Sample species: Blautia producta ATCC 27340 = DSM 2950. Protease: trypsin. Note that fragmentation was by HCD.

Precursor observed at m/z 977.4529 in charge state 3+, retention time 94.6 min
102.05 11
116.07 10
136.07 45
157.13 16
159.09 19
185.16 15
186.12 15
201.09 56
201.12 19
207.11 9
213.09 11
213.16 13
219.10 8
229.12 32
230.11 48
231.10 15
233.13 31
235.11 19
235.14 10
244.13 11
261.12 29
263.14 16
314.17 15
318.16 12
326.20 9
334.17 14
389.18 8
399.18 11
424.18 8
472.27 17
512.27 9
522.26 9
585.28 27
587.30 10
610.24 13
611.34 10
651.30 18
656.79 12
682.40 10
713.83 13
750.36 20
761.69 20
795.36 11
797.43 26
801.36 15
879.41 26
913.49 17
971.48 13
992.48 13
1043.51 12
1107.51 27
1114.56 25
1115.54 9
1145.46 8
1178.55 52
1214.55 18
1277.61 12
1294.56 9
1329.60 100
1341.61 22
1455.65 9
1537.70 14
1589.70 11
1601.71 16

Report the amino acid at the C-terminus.
Lysine (K)

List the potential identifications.
ALMRPIDSSNEDPYYADLEVEM(ox)LDK, 0.99

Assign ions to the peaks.
102.05: immonium E, 136.07: immonium Y, 157.13: a2, 201.12: internal-ID-CO, 207.11: internal-YA-CO, 213.09: internal-DP, 229.12: internal-ID, 233.13: internal-PY-CO, 235.11: internal-YA, 244.13: y2-H2O, 261.12: internal-PY, 424.18: internal-PYY, 472.27: b4, 522.26: y4, 587.30: y5-CH4SO, 610.24: internal-PYYAD, 651.30: y5, 656.79: b12-NH3++, 682.40: b6, 713.83: b13++, 750.36: y6, 795.36: b14++, 797.43: b7, 801.36: y13++, 879.41: y7, 971.48: b9, 992.48: y8, 1107.51: y9, 1178.55: y10, 1214.55: b11, 1277.61: y11-CH4SO, 1329.60: b12, 1341.61: y11, 1589.70: b14, 1601.71: y13

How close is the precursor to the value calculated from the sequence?
Calculated m/z: 977.4527; error: +0.2 ppm.

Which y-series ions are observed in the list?
y4, y5, y6, y7, y8, y9, y10, y11 and y13.

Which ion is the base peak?
m/z 1329.60 is b12: the first 12 residues (ALMRPIDSSNED), charge 1+.

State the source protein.
Fumarate hydratase (GXM18_18340, A0ABX6JD79), residues 206 to 230.